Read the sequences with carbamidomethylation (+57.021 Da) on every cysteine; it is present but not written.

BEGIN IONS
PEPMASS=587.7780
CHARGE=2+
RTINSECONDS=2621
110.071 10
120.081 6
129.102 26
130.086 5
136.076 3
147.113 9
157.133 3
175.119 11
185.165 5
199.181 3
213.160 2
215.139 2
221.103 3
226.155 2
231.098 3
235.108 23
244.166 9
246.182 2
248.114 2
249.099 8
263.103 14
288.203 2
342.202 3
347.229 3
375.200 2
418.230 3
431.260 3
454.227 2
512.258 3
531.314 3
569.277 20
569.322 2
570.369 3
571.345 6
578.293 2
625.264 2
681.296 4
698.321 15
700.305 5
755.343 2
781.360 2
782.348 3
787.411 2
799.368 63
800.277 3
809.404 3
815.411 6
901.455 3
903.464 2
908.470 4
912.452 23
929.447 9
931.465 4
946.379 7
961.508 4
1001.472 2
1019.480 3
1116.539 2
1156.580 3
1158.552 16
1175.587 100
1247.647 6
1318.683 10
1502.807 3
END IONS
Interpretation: DFITEGHAER, probability 99%
PTMs: none
Calculated monoisotopic mass: 1173.5415 Da
Error: -0.0 ppm
Bonds covered: 7 of 9
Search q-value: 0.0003
Order not fixed by the main ion series: D1-F2, A8-E9
Peak labels: {"110.071": "Imm-H", "120.081": "Imm-F", "175.119": "y1", "235.108": "a2", "263.103": "b2", "375.200": "y3", "512.258": "y4", "569.277": "y5", "681.296": "y6-NH3", "698.321": "y6", "781.360": "y7-H2O", "782.348": "b7-H2O", "799.368": "y7", "912.452": "y8"}

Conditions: Digest: trypsin. These spectra were measured on Orbitrap Exploris 480.